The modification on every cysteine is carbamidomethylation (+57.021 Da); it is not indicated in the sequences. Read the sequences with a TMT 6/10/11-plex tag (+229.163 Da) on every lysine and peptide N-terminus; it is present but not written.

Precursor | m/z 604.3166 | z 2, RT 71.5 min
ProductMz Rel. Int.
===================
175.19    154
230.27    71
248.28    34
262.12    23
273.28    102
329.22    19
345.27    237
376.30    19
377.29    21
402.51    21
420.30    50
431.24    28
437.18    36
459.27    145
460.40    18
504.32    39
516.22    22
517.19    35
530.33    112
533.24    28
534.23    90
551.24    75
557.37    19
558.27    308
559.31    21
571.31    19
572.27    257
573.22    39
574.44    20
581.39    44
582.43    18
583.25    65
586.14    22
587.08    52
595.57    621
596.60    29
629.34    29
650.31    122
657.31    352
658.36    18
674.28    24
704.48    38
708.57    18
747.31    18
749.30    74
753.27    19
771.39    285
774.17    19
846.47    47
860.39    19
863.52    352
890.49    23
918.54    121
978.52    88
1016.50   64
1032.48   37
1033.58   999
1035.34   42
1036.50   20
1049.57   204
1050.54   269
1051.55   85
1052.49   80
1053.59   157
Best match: DNVVNFDR (99%)
Chemical formula: C49[13C]4H83N14[15N]O17; Monoisotopic mass: 1206.6196 Da; Precursor error: -0.8 ppm; Intensity explained: 67%; Bond coverage: 7 of 7; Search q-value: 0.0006; Protein match: Uncharacterized protein (PAPYR_757, A0ABQ8UYV0); Taxon: Paratrimastix pyriformis
Peak labels: 175.19 [y1], 345.27 [b1], 420.30 [y3-NH3], 431.24 [a2], 437.18 [y3], 459.27 [b2], 460.40 [b2 13C], 530.33 [a3], 533.24 [y4-H2O], 534.23 [y4-NH3], 551.24 [y4], 558.27 [b3], 559.31 [b3 13C], 595.57 [prec-H2O 2+], 629.34 [a4], 650.31 [y5], 657.31 [b4], 658.36 [b4 13C], 749.30 [y6], 771.39 [b5], 846.47 [y7-NH3], 863.52 [y7], 890.49 [a6], 918.54 [b6], 1016.50 [b7-NH3], 1033.58 [b7]

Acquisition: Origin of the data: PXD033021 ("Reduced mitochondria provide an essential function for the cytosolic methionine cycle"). The material is from Paratrimastix pyriformis. Conditions of this sample: material: cells; tmt channels: differential centrifugation subcellular fractions (LOPIT). The sample was digested using trypsin. MS instrument: Orbitrap Fusion | fragmentation: CID. MS2 resolution: low (0.5 m/z tolerance).